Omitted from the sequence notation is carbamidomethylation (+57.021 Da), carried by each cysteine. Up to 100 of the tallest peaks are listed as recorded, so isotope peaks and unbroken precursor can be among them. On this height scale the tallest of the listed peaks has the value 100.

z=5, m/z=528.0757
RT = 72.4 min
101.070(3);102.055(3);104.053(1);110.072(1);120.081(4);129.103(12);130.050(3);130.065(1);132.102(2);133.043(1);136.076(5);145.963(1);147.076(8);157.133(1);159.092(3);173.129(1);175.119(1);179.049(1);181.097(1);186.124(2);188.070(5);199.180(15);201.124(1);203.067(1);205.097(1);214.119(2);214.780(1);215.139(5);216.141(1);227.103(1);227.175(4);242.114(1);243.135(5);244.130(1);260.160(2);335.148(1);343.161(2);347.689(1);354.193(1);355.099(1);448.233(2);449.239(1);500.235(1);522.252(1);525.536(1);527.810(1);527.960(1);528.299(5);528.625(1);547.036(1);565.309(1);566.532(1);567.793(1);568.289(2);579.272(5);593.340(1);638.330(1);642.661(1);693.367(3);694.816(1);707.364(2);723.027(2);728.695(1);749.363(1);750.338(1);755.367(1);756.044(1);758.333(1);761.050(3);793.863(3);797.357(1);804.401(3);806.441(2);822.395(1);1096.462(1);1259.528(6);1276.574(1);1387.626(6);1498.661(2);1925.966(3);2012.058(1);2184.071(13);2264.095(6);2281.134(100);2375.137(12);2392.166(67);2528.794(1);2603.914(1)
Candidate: IIEPSLRQLAQKYNCDKMICR
ID confidence: high, 99%
Other possibilities: nothing close
Modified residues: only the fixed ones
Formula: C112H190N34O33S3
Precursor error: +0.9 ppm
Protein match: Ubiquitin-ribosomal protein eL40 fusion protein (Uba52, P62984)
Position in protein: 77-97
Stretches of unproven order: S5-L9, N14-C15
Marked peaks:
101.070	immonium Q
102.055	immonium E
104.053	immonium M
133.043	immonium C(cam)
136.076	immonium Y
173.129	int SL-CO
175.119	y1
199.180	a2
201.124	int SL
215.139	int IE-CO
216.141	int IE-CO 13C
227.103	int EP
227.175	b2
243.135	int IE
244.130	int DK
335.148	y2
354.193	y5^2
448.233	y3
449.239	y3 13C
579.272	y4
707.364	y5
728.695	y17^3
758.333	y11^2
761.050	y18^3
793.863	y12^2
822.395	y6
1096.462	y8
1259.528	y9
1387.626	y10
1498.661	y11-NH3
2184.071	y17
2264.095	y18-NH3
2281.134	y18
2392.166	y19-H2O

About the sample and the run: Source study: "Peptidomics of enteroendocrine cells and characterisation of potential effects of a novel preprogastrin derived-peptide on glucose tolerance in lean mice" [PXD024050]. Species sampled: Mus musculus. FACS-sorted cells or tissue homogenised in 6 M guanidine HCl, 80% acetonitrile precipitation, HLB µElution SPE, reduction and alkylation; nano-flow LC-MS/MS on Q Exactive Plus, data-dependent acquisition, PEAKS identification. Protease: none.